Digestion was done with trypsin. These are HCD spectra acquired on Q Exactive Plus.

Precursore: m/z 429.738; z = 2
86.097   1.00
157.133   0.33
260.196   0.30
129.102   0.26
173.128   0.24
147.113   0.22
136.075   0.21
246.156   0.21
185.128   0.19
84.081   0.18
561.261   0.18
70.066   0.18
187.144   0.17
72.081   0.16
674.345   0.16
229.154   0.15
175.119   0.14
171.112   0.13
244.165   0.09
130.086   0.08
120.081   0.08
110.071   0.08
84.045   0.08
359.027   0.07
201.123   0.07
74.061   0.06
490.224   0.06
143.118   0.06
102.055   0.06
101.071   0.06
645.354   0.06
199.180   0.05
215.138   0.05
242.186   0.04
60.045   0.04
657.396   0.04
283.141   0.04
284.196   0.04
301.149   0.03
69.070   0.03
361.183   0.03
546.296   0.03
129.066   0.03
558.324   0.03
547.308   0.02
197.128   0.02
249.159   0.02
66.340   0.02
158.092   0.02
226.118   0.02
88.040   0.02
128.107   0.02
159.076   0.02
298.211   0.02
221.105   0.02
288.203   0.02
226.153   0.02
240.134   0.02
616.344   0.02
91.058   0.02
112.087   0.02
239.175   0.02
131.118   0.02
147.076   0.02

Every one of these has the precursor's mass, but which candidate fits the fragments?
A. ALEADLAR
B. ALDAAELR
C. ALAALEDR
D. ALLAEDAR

Answer: D (ALLAEDAR). Matched ions (b and y): 4 for A, 4 for B, 3 for C and 8 for D.

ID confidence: confident, 99%
Explained peaks: 84.05: Imm-E-H2O; 86.10: Imm-L/I; 88.04: Imm-D; 102.06: Imm-E; 112.09: Imm-R-NH3; 157.13: a2; 158.09: y1-NH3; 175.12: y1; 185.13: b2; 246.16: y2; 298.21: b3; 361.18: y3; 490.22: y4; 561.26: y5; 674.35: y6